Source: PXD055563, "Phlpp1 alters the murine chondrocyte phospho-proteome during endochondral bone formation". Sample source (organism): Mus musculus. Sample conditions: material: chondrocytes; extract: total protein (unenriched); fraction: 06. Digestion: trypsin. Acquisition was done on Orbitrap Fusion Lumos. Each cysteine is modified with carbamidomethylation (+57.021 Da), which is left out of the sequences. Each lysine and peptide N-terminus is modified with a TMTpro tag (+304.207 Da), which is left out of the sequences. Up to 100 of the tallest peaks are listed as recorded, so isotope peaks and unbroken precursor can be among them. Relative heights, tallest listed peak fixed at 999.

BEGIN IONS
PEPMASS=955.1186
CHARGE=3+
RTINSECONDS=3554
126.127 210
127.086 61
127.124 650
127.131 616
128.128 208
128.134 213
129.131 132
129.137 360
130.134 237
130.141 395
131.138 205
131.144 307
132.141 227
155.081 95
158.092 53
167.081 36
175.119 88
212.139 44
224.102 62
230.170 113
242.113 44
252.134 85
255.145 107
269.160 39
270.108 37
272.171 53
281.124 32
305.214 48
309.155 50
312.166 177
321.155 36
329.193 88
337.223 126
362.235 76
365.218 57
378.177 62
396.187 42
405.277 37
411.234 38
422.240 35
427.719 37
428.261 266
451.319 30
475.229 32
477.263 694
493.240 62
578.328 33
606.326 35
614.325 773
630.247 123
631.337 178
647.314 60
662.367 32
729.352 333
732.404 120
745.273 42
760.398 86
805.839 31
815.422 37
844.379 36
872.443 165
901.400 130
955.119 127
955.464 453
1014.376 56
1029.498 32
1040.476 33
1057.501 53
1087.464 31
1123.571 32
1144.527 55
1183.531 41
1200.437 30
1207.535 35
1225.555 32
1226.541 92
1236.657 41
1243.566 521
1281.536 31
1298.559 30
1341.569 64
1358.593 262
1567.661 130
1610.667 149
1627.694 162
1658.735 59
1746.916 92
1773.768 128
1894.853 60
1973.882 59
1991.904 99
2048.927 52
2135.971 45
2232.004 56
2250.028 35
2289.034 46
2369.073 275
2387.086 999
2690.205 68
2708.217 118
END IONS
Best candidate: GDPGPSGPPGIPGDDGERGDDGEVGPR (99%)
PTMs: only the fixed ones; Molecular formula: C112[13C]7H184N34[15N]2O46; Calculated mass: 2862.3341 Da; Matched intensity: 81%; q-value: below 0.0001; Protein match: Collagen alpha-1(V) chain (Col5a1, O88207); Neutral mass: 2862.334 Da
Assignments: 126.127 = tag reporter | 127.086 = PG-CO internal | 127.124 = tag reporter | 127.131 = tag reporter | 128.128 = tag reporter | 128.134 = tag reporter | 129.131 = tag reporter | 129.137 = tag reporter | 130.134 = tag reporter | 130.141 = tag reporter | 131.138 = tag reporter | 131.144 = tag reporter | 132.141 = tag reporter | 155.081 = PG internal | 158.092 = y1-NH3 | 175.119 = y1 | 224.102 = GPS-H2O internal | 242.113 = GPS internal | 252.134 = PGP internal | 255.145 = y2-NH3 | 270.108 = DPG internal | 272.171 = y2 | 305.214 = intact tag | 309.155 = GPPG internal | 312.166 = y3-NH3 | 329.193 = y3 | 362.235 = b1 | 365.218 = PPGI internal | 396.187 = PGPSG internal | 411.234 = y4-NH3 | 422.240 = PGIPG internal | 428.261 = y4 | 477.263 = b2 | 493.240 = PGPSGP internal | 614.325 = y6 | 631.337 = b4 | 729.352 = y7 | 805.839 = y16-NH3++ | 815.422 = b6 | 844.379 = y8 | 872.443 = b7 | 901.400 = y9 | 955.119 = p+++ | 1040.476 = y10-NH3 | 1057.501 = y10 | 1123.571 = b10 | 1225.555 = y12-H2O | 1226.541 = y12-NH3 | 1236.657 = b11 | 1243.566 = y12 | 1341.569 = y13-NH3 | 1358.593 = y13 | 1610.667 = y16-NH3 | 1627.694 = y16 | 1894.853 = y19 | 1973.882 = y20-H2O | 1991.904 = y20 | 2048.927 = y21 | 2135.971 = y22 | 2232.004 = b21-H2O | 2250.028 = b21 | 2289.034 = b22-H2O | 2369.073 = y25-H2O | 2387.086 = y25